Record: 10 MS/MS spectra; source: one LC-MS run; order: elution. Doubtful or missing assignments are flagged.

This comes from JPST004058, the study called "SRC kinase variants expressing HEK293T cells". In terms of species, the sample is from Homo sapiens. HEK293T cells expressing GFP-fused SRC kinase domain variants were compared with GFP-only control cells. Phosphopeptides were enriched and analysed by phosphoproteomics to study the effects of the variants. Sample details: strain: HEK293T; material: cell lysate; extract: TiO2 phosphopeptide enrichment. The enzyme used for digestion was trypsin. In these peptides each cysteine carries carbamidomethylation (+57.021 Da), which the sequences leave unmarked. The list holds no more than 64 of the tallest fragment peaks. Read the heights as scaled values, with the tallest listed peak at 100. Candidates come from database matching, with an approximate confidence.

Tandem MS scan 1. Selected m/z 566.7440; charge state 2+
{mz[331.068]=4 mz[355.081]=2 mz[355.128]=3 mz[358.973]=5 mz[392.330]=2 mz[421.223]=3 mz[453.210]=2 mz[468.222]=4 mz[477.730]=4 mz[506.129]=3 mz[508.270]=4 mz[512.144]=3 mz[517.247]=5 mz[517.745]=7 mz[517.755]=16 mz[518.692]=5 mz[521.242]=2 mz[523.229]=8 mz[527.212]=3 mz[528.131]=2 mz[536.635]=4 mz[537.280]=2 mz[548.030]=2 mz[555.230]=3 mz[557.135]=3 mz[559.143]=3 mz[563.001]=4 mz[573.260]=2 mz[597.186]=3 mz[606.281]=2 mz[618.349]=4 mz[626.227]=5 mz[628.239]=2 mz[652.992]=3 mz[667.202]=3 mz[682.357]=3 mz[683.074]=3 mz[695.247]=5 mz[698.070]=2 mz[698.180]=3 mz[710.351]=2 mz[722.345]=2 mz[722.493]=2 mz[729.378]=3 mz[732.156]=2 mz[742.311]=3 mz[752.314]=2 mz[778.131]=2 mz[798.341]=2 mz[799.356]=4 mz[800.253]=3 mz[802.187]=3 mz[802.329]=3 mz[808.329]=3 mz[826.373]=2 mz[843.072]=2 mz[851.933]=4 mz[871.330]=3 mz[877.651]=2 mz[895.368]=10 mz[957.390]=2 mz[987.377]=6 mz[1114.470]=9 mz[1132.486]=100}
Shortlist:
#1 SRS(ph)SQSICK 60%
#2 S(ph)RSSQSICK 15%
#3 SRSS(ph)QSICK 15%
The site of the modification is ambiguous.
Fragment ions for the first candidate:
517.76 parent-H3PO4 2+
523.23 y8 2+
626.23 b5
695.25 b6-H2O
722.35 y6
808.33 b7-H2O
871.33 y7-H2O
1132.49 parent

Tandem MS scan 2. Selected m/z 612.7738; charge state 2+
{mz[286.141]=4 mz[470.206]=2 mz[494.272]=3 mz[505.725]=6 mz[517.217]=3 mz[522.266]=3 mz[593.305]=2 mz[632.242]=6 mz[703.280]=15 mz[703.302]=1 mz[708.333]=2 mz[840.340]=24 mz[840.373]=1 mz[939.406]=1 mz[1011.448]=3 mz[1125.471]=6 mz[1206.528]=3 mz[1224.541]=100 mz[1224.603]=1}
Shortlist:
#1 VDAVHADVY(ph)R 99%
Elemental formula: C50H78N15O19P
Precursor error: -0.5 ppm
Backbone bonds with an ion: 7 of 9
Fragment ions:
286.14 b3
470.21 y7 2+
494.27 a5
505.73 y8 2+
517.22 y3
522.27 b5
593.31 b6
632.24 y4
703.28 y5
708.33 b7
840.34 y6
939.41 y7
1125.47 y9
1224.54 parent

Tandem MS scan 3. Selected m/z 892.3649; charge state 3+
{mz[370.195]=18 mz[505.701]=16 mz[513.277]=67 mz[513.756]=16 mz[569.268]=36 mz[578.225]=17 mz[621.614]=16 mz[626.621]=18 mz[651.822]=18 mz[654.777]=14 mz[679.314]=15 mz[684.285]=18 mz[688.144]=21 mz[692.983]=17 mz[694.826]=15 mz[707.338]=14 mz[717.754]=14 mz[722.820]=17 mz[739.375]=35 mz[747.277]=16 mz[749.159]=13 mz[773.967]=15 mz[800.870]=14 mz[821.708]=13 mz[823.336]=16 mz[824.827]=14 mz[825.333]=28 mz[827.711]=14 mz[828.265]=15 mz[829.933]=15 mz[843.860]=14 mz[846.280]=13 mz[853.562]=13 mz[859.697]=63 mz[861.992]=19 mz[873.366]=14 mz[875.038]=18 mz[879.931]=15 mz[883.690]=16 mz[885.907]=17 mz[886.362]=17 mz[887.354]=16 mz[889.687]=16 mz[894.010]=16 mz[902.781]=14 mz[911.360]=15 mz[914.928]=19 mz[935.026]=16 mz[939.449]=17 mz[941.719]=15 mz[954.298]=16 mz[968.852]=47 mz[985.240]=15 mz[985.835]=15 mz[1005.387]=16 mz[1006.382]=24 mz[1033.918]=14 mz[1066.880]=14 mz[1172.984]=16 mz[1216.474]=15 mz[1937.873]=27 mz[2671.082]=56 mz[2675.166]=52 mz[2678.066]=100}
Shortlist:
#1 REEGPPPPS(ph)PDGASS(ph)DAEPEPPSGR 45%
#2 REEGPPPPS(ph)PDGAS(ph)SDAEPEPPSGR 40%
The site of the modification is ambiguous.
Fragment ions for the first candidate:
370.20 y7 2+
505.70 b9-NH3 2+
513.28 y5
513.76 b10-H3PO4 2+
569.27 b5
684.29 b13 2+
739.38 y7
824.83 y16 2+
825.33 y16 2+ M+1
859.70 parent-H3PO4 3+
886.36 parent-H2O 3+
939.45 y9
968.85 b18 2+
1005.39 y19 2+

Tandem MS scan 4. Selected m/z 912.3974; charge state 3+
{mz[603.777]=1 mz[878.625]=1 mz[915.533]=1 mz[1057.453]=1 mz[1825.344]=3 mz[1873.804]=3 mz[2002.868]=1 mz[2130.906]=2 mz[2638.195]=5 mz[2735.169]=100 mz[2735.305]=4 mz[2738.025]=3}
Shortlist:
#1 GGS(ph)PIIQEPEEPSEHREESS(ph)PRK 40%
#2 GGS(ph)PIIQEPEEPSEHREES(ph)SPRK 10%
#3 GGS(ph)PIIQEPEEPS(ph)EHREESSPRK 5%
The site of the modification is ambiguous.
Fragment ions for the first candidate:
1057.45 y17-NH3 2+
1873.80 y15
2002.87 y16
2130.91 y17
2735.17 parent

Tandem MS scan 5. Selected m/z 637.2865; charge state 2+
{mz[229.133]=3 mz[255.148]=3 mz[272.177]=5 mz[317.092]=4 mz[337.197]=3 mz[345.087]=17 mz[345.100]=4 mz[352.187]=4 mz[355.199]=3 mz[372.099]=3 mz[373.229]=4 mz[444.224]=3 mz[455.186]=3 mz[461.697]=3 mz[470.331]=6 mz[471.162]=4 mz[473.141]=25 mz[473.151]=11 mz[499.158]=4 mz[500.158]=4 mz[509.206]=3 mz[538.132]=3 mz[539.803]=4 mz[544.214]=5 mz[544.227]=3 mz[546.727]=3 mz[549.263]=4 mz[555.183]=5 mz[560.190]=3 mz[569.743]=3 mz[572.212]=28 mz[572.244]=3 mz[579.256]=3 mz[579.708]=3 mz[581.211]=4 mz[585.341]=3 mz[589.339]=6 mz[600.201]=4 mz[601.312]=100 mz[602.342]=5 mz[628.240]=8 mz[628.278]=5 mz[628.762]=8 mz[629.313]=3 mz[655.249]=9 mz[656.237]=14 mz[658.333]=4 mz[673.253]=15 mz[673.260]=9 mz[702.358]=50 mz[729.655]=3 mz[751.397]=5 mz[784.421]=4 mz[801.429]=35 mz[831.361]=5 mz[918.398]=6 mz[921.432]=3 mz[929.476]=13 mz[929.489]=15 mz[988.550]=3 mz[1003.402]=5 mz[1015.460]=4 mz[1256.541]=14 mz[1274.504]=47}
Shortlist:
#1 TY(ph)QVTPMTPR 99%
Elemental formula: C52H85N14O19PS
Precursor error: +0.8 ppm
Backbone bonds with an ion: 4 of 9
Fragment ions:
255.15 y2-NH3
317.09 a2
345.09 b2
372.10 internal Y(ph)Q
471.16 internal Y(ph)QV
473.14 b3
544.21 a4
555.18 b4-NH3
572.21 b4
601.31 y5
628.28 parent-H2O 2+
655.25 b5-H2O
656.24 b5-NH3
673.26 b5
702.36 y6
801.43 y7
929.49 y8

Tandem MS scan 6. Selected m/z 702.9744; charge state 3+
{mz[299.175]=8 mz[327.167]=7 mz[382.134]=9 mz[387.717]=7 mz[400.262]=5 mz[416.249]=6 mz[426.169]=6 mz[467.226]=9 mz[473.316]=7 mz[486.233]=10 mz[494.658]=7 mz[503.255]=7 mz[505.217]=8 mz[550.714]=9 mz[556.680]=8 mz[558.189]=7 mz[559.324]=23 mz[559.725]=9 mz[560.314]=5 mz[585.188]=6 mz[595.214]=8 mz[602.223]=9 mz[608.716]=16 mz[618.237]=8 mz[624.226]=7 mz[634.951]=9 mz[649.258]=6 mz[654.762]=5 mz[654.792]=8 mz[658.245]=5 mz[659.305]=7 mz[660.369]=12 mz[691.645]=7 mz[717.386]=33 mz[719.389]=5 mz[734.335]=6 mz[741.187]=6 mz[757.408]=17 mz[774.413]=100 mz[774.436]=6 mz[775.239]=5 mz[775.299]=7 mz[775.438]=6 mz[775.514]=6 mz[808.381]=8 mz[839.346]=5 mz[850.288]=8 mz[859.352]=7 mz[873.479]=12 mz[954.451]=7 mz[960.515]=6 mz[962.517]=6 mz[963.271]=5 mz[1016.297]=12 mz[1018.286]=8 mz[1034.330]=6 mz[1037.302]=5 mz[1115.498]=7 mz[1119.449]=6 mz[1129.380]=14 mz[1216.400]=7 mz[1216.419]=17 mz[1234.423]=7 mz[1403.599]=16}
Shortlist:
#1 TSSTCSNES(ph)LSVGGTSVTPR 40%
#2 TSSTCS(ph)NESLSVGGTSVTPR 15%
#3 TSS(ph)TCSNESLSVGGTSVTPR 15%
#4 TS(ph)STCSNESLSVGGTSVTPR 10%
The site of the modification is ambiguous.
Fragment ions for the first candidate:
387.72 y8 2+
559.32 y5
624.23 b6
660.37 y6
717.39 y7
774.41 y8
850.29 b8-NH3
873.48 y9
954.45 y19-H3PO4 2+
960.52 y10
1016.30 b9-H2O
1034.33 b9
1129.38 b10-H2O
1216.42 b11-H2O
1234.42 b11

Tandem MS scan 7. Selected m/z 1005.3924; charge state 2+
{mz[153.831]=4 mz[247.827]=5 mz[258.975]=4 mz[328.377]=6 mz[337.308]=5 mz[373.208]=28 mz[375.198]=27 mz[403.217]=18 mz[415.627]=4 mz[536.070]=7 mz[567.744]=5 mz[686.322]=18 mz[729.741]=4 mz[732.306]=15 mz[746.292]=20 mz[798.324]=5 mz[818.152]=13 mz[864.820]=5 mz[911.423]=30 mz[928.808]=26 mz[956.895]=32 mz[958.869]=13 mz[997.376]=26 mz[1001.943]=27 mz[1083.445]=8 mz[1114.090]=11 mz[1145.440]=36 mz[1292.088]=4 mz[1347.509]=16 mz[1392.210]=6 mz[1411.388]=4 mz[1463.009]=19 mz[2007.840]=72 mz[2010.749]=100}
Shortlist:
#1 SLNSSSSS(ph)PPSS(ph)PTMMPR 15%
#2 S(ph)LNSSSSSPPSS(ph)PTMMPR 10%
The site of the modification is ambiguous.
Fragment ions for the first candidate:
403.22 y3
732.31 b8-H3PO4
1083.45 y9
1347.51 y11

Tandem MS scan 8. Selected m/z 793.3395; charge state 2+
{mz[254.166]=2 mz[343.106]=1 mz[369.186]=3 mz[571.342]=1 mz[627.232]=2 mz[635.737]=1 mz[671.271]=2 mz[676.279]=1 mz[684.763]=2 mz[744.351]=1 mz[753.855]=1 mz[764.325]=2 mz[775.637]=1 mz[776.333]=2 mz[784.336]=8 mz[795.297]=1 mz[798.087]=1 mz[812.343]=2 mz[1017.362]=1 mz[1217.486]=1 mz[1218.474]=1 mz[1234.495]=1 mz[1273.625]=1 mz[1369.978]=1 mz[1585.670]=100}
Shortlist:
#1 RPDVTY(ph)VY(ph)DVAK 90%
Elemental formula: C65H102N16O26P2
Precursor error: +1.1 ppm
Backbone bonds with an ion: 4 of 11
Fragment ions:
369.19 b3
684.76 b10 2+
744.35 parent-H3PO4 2+
784.34 parent-H2O 2+
795.30 b6-NH3
812.34 b6
1017.36 y7
1217.49 y9
1585.67 parent

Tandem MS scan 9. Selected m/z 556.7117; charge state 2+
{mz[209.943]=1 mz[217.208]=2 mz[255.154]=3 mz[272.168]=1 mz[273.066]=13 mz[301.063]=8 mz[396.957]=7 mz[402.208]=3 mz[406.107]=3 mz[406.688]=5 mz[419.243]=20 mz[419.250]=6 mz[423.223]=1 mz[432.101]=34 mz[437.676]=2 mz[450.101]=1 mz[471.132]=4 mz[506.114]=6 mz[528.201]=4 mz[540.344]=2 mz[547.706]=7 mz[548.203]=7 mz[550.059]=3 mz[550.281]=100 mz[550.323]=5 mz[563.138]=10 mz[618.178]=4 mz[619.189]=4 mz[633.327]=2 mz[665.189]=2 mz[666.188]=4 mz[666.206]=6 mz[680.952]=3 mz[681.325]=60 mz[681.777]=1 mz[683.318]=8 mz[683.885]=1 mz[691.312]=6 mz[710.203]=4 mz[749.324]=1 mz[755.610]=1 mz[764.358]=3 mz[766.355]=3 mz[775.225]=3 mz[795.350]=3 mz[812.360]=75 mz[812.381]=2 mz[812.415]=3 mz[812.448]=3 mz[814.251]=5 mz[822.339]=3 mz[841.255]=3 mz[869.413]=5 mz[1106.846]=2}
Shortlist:
#1 GY(ph)MMMFPR 99%
Elemental formula: C46H70N11O13PS3
Precursor error: +3.1 ppm
Backbone bonds with an ion: 6 of 7
Fragment ions:
272.17 y2
273.07 a2
301.06 b2
402.21 y3-NH3
406.69 y6 2+
419.24 y3
432.10 b3
528.20 y7 2+
547.71 parent-H2O 2+
548.20 parent-NH3 2+
550.28 y4
563.14 b4
681.33 y5
795.35 y6-NH3
812.36 y6
841.26 b6

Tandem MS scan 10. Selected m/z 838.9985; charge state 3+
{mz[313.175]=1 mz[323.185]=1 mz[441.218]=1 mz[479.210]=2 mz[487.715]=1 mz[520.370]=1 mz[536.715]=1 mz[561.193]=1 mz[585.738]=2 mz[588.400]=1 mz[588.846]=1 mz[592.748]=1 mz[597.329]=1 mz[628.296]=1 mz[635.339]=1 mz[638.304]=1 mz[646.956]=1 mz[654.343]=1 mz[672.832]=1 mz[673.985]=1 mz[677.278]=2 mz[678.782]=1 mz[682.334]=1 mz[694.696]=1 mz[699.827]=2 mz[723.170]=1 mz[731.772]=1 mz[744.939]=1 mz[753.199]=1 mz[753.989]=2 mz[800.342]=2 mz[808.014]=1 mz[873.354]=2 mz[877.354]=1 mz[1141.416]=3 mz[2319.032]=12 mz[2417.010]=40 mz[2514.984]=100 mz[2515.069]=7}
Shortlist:
#1 SAS(ph)PHDVDLCLVS(ph)PCEFEHR 60%
#2 S(ph)ASPHDVDLCLVS(ph)PCEFEHR 25%
The site of the modification is ambiguous.
Fragment ions for the first candidate:
441.22 y3
487.72 y7 2+
628.30 y10-H3PO4 2+
677.28 y10 2+
678.78 b12-H2O 2+
877.35 y6
1141.42 y8